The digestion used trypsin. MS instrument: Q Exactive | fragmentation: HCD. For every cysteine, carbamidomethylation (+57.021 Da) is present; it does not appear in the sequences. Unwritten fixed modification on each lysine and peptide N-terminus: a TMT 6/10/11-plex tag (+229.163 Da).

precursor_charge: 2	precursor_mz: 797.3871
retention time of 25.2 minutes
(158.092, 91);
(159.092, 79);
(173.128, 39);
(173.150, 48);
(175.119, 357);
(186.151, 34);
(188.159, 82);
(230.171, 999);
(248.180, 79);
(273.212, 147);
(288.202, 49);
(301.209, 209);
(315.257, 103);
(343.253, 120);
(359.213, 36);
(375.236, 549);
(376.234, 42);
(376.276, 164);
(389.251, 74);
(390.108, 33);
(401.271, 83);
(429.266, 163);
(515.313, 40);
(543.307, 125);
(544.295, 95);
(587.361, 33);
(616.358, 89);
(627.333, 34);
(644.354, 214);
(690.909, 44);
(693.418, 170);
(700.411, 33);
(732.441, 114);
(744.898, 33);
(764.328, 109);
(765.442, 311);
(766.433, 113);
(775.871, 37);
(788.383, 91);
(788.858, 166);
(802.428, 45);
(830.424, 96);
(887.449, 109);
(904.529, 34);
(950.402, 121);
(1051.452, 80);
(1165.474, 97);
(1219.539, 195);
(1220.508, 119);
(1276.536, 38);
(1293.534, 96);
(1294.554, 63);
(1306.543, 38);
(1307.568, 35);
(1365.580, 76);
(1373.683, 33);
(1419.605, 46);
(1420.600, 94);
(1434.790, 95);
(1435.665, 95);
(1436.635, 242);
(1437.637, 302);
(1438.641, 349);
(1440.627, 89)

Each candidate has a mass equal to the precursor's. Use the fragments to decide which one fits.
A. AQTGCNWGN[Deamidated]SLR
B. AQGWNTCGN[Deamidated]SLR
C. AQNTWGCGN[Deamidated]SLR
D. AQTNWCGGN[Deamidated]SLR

C, sequence AQNTWGCGN[Deamidated]SLR.

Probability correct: 99%
Peak assignments:
158.09	y1-NH3
159.09	Imm-W
175.12	y1
230.17	whole tag
273.21	a1
288.20	y2
301.21	b1
375.24	y3
390.11	int. GCGN[Deamidated]
401.27	a2
429.27	b2
515.31	a3
543.31	b3
616.36	a4
627.33	b4-NH3
644.35	b4
764.33	y7
788.38	prec-H2O++
788.86	prec-NH3++
830.42	b5
887.45	b6
950.40	y8
1051.45	y9
1219.54	b9
1276.54	y11-NH3
1306.54	b10